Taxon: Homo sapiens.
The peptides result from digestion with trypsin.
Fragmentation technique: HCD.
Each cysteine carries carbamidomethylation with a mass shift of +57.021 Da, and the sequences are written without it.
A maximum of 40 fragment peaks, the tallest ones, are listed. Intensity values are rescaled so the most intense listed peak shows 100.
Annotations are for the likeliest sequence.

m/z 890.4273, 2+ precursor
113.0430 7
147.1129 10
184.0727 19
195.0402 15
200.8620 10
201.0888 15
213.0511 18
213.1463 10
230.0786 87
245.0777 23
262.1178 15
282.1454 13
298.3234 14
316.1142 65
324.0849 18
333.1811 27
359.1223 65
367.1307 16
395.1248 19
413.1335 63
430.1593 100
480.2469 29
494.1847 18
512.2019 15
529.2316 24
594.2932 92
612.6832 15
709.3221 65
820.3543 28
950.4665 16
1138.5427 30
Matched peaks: 430.16 is b_4; 594.29 is y_5; 230.08 is b_2; 316.11 is DEA internal; 359.12 is b_3; 709.32 is y_6; 413.13 is b_4-NH3; 1138.54 is y_10; 480.25 is y_4; 820.35 is y_7-NH3; 333.18 is y_3; 529.23 is b_5; 245.08 is DE internal; 213.05 is b_2-NH3; 950.47 is y_8; 512.20 is b_5-NH3; 201.09 is EA internal; 147.11 is y_1
Putative IDs:
1. NDEAVLSTIQN(+0.98)NFGEK (prob. 0.85)
2. NDEAVLSTIQNN(+0.98)FGEK (prob. 0.10)
Localization is not certain.
Modified residues: deamidation on N11
Precursor error: +4.4 ppm
Bonds covered: 11 of 15
Protein: GTPase IMAP family member 8 (GIMAP8, Q8ND71)
Protein positions: 339-354
Species: Homo sapiens
Observed mass: 1778.840 Da
Residues the ladder does not order: N1-D2, S7-T8, I9-Q10, G14-E15